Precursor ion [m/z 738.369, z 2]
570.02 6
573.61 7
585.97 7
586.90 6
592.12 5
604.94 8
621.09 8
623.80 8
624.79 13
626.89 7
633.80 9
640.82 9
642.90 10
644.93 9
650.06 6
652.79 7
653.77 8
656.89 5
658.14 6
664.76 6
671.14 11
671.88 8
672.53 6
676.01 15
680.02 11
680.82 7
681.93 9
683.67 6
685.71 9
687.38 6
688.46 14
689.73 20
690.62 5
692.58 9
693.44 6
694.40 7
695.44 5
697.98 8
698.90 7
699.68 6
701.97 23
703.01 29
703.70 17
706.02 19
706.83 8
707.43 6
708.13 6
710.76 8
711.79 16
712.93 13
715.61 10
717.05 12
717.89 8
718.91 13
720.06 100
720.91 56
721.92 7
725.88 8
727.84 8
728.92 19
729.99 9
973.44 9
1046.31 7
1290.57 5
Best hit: (cam)-KSDDNSNLDVLAK
Match probability: 35%
Lower-ranked matches: none of these - 65%
Observed mass: 1474.723 Da
Fragment assignments: 687.38: b6-NH3, 973.44: y9, 1046.31: b9, 1290.57: y12

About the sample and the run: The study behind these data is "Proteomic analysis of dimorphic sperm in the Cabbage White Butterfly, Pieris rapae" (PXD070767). Organism of origin: Pieris rapae rapae. Sperm from ejaculatory duct separated by panning in PBS with protease inhibitor, pelleted; tryptic peptides on 50 cm PepMap C18, 240 min gradient, Orbitrap Fusion Lumos DDA positive mode, CID MS2; label-free quantification in Proteome Discoverer 2.4. Sample conditions: health: wild-caught adult male. Proteins were proteolysed with trypsin. Instrument: Orbitrap Fusion Lumos (fragmentation by CID). Fragment m/z values are accurate only to about 0.5.